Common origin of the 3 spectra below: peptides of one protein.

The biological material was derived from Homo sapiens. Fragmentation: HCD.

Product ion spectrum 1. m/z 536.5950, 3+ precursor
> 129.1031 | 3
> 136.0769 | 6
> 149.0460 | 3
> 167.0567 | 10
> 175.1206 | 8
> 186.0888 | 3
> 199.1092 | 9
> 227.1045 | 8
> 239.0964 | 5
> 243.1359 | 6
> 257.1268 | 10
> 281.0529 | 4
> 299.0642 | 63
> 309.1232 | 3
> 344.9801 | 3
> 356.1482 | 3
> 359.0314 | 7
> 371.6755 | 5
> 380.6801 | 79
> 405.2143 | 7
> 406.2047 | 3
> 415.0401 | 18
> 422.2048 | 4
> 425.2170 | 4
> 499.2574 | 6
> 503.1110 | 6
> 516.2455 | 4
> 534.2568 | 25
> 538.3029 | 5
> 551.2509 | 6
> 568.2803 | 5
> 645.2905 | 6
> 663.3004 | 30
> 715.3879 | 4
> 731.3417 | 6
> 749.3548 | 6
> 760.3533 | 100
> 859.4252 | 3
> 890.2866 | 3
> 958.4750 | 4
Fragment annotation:
136.0769	Imm-Y
175.1206	y1
186.0888	internal-GQ
199.1092	internal-PE-CO
227.1045	internal-PE
243.1359	internal-LE
257.1268	b3
356.1482	internal-PEE
371.6755	y6-H2O++
380.6801	y6++
405.2143	y3
499.2574	b5
516.2455	y4-H2O
534.2568	y4
645.2905	b6-NH3
663.3004	y5
731.3417	b7-H2O
749.3548	b7
760.3533	y6
859.4252	y7
Interpretation: AGQLEYSVPEETER (prob. 0.99)

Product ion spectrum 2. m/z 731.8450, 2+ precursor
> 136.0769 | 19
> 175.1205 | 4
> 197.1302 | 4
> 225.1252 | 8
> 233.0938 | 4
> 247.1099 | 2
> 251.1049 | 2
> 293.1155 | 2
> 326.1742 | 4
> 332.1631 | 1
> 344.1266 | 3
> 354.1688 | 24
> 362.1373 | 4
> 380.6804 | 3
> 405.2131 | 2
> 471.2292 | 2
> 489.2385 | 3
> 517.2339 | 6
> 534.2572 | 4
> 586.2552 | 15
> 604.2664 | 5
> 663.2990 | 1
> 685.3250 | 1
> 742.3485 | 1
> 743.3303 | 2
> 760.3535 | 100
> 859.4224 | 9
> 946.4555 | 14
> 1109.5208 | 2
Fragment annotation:
136.0769	Imm-Y
175.1205	y1
197.1302	a2
225.1252	b2
233.0938	internal-YS-H2O
251.1049	internal-YS
293.1155	internal-EY
326.1742	a3
354.1688	b3
380.6804	y6++
405.2131	y3
489.2385	a4
517.2339	b4
534.2572	y4
586.2552	b5-H2O
604.2664	b5
663.2990	y5
685.3250	b6-H2O
742.3485	y6-H2O
743.3303	y6-NH3
760.3535	y6
859.4224	y7
946.4555	y8
1109.5208	y9
Interpretation: [Gln->pyro-Glu]-QLEYSVPEETER (prob. 0.99)

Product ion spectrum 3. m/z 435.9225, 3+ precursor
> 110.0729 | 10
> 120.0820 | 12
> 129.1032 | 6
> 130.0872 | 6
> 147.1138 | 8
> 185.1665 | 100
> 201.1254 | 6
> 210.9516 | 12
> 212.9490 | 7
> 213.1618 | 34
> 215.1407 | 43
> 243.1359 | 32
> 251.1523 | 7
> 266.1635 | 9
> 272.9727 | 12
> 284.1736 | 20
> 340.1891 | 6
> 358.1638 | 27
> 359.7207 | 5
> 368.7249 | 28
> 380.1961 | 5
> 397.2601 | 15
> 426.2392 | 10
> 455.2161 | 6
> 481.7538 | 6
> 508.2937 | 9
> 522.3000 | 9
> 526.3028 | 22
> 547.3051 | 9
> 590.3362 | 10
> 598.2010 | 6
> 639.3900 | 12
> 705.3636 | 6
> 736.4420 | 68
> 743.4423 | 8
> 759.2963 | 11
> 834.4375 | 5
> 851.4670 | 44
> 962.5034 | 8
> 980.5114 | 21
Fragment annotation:
110.0729	Imm-H
129.1032	y1-H2O
130.0872	y1-NH3
147.1138	y1
185.1665	a2
213.1618	b2
215.1407	internal-LE-CO
243.1359	internal-LE
251.1523	internal-LH
266.1635	y2-H2O
284.1736	y2
340.1891	internal-PLE
358.1638	internal-LED
359.7207	y6-H2O++
368.7249	y6++
380.1961	internal-ELH
397.2601	y3
426.2392	y7++
455.2161	internal-LEDP
481.7538	y8-H2O++
508.2937	y4-H2O
526.3028	y4
547.3051	y9++
590.3362	internal-PLELH
639.3900	y5
736.4420	y6
834.4375	y7-NH3
851.4670	y7
962.5034	y8-H2O
980.5114	y8
Interpretation: LVLEDPLELHK (prob. 0.99)

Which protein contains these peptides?
Protocadherin alpha-C1 (PCDHAC1, Q9H158).

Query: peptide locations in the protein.
AGQLEYSVPEETER (19-32), QLEYSVPEETER (21-32), LVLEDPLELHK (99-109).

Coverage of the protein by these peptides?
Covered: 25 of 963 residues = 3%.